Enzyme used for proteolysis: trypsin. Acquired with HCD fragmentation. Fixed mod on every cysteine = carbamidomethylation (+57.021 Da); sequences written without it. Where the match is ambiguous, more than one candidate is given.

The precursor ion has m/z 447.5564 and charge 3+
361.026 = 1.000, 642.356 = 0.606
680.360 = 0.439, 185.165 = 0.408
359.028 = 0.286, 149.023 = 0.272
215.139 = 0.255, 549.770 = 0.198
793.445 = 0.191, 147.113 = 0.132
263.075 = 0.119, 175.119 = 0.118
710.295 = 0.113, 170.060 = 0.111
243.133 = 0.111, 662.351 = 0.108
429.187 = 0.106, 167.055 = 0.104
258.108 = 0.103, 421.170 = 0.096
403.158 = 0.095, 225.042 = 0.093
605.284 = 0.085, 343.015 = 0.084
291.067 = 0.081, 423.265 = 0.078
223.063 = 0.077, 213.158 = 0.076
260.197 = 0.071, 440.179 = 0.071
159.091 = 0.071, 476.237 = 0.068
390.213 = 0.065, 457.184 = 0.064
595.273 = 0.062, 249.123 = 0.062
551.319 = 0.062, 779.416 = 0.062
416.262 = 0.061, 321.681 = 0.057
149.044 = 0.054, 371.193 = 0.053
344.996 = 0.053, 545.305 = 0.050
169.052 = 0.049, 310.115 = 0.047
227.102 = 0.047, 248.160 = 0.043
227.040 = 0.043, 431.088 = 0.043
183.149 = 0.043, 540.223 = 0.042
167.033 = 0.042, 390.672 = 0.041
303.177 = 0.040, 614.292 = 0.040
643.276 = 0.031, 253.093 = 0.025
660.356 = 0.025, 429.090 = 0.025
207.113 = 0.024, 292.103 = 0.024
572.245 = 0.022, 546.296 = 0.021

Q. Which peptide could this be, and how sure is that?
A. LEFGDHPEIQR (confidence 99%)

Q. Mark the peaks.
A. y1 (175.119), a2 (215.139), b2 (243.133), y2 (303.177), int. GDH (310.115), y5++ (321.681), int. EIQ (371.193), y6++ (390.213), y3 (416.262), int. FGDH (457.184), y8++ (476.237), y4 (545.305), y9++ (549.770), y10-H2O++ (605.284), y10++ (614.292), y5 (642.356), y6 (779.416)

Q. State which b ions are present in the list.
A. b2.

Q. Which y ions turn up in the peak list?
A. y1, y2, y3, y4, y5, y6, y8, y9 and y10.

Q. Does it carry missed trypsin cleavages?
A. Zero.